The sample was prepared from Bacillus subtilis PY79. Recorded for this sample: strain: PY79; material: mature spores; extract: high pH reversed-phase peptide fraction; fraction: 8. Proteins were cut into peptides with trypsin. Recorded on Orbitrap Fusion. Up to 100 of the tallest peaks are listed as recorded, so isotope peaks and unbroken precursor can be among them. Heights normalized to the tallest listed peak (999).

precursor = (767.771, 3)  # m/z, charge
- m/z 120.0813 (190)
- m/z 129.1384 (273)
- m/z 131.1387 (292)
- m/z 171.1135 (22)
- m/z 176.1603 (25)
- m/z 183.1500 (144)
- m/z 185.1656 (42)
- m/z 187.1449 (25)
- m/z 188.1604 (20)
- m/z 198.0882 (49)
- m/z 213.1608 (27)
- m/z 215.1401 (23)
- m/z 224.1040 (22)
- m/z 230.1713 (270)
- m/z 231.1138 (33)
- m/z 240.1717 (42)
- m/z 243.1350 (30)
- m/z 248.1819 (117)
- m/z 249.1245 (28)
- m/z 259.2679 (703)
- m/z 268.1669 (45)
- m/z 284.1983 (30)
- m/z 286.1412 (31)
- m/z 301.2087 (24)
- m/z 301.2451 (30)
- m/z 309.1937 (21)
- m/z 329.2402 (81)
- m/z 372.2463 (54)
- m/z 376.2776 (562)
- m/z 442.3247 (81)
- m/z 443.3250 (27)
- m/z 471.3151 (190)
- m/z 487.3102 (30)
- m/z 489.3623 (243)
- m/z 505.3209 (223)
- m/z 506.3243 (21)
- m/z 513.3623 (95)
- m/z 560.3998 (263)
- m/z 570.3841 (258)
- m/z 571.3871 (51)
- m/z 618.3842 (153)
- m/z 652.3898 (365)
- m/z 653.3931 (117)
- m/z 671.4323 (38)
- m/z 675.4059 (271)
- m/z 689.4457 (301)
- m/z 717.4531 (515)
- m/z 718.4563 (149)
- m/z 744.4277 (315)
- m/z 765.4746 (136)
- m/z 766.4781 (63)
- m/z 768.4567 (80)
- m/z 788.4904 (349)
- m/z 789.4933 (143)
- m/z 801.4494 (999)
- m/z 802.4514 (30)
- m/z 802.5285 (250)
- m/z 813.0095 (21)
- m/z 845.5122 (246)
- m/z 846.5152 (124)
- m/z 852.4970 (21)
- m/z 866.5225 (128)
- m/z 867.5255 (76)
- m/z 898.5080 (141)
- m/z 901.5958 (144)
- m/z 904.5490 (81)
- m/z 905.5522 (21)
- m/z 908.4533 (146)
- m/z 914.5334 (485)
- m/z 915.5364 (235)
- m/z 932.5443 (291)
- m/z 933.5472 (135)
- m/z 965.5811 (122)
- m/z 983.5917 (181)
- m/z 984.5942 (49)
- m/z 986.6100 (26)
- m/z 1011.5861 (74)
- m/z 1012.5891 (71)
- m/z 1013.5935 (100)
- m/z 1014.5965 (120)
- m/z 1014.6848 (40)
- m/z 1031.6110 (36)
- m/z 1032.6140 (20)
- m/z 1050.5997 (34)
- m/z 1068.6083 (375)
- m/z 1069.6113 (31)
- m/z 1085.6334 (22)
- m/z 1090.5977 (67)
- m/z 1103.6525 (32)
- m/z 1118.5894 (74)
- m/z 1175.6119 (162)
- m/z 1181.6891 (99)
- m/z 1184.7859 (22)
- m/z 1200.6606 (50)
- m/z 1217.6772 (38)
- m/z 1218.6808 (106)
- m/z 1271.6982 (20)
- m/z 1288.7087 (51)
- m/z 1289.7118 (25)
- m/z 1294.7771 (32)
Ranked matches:
1. [+229.1629]-VLAGFAGSVADAFTLFEK[+229.1629] - 0.99
Modified residues: a TMT 6/10/11-plex tag on the N-terminus and a TMT 6/10/11-plex tag on K18
Intensity explained: 49%
Bonds covered: 16 of 17
Protein match: ATP-dependent protease subunit ClpQ (clpQ, P39070)
Position in protein: 49-66
Order taken from the database: A10-D11
Fragment matches:
mz,ion
376.2776,y1
717.4531,b5
914.5334,b8-H2O
652.3898,y3
788.4904,b6
131.1387,tag reporter
932.5443,b8
129.1384,tag reporter
230.1713,intact tag
570.3841,b4
845.5122,b7
915.5364,b8-H2O+i
505.3209,y2
120.0813,imm. F
718.4563,b5+i
789.4933,b6+i
765.4746,y4
933.5472,b8+i
866.5225,y5
846.5152,b7+i
1014.5965,y6+i
653.3931,y3+i
1013.5935,y6
513.3623,b3
904.5490,a8
442.3247,b2
329.2402,b1
867.5255,y5+i
766.4781,y4+i
571.3871,b4+i
1288.7087,b12
1217.6772,b11
1031.6110,b9
286.1412,internal VAD
301.2451,a1
487.3102,y2-H2O
443.3250,b2+i
1289.7118,b12+i
506.3243,y2+i
905.5522,a8+i
1032.6140,b9+i